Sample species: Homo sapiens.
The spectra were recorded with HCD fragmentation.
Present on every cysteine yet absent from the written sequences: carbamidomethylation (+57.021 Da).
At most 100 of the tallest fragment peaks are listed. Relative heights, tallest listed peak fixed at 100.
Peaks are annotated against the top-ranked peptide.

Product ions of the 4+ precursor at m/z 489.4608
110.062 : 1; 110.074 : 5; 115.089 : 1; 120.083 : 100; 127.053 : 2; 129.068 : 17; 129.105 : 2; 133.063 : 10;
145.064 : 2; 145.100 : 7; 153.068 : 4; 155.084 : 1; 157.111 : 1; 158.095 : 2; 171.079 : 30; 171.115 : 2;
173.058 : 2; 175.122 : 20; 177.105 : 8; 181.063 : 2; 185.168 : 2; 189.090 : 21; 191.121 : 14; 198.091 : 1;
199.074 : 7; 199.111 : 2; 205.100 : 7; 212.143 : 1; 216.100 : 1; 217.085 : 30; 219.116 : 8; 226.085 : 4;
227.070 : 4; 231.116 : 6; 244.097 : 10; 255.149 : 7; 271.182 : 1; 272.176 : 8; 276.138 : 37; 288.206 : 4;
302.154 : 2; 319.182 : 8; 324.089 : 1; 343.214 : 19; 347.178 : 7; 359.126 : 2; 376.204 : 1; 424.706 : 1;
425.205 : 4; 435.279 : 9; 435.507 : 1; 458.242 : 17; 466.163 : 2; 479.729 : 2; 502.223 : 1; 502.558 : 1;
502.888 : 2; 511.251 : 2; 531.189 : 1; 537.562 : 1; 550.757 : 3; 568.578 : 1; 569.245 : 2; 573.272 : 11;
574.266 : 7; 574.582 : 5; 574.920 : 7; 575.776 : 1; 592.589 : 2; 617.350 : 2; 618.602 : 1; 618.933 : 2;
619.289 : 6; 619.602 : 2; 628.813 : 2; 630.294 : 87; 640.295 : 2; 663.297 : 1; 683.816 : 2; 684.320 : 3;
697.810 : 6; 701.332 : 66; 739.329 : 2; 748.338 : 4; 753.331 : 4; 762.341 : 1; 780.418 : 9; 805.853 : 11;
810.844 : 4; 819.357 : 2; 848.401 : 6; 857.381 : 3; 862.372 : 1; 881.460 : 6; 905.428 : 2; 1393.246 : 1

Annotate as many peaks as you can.
175.122 y1, 272.176 y2, 343.214 y3, 458.242 y4, 573.272 y5, 630.294 y6, 701.332 y7, 848.401 y8, 424.706 y8++, 905.428 y9, 663.297 b13++, 157.111 y1-H2O, 158.095 y1-NH3, 255.149 y2-NH3, 479.729 y10-H2O++, 697.810 y13-NH3++, 127.053 GS-H2O internal, 129.068 AG internal, 145.064 GS internal, 173.058 GD internal, 177.105 GF-CO internal, 191.121 FA-CO internal, 205.100 GF internal, 219.116 FA internal, 244.097 AGD internal, 276.138 AGF internal, 347.178 AGFA internal, 359.126 AGDD internal, 120.083 imm. F

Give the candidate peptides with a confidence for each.
IDNGSGM[+15.9949]CKAGFAGDDAPR
Certainty: 90%

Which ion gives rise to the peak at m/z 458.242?
m/z 458.242 represents y4, namely the last 4 residues (DAPR), charge 1+.

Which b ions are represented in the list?
b13.

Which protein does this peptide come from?
Actin, cytoplasmic 2 (ACTG1, P63261), residues 10 to 28 (not unique: other genes encoding it, 4).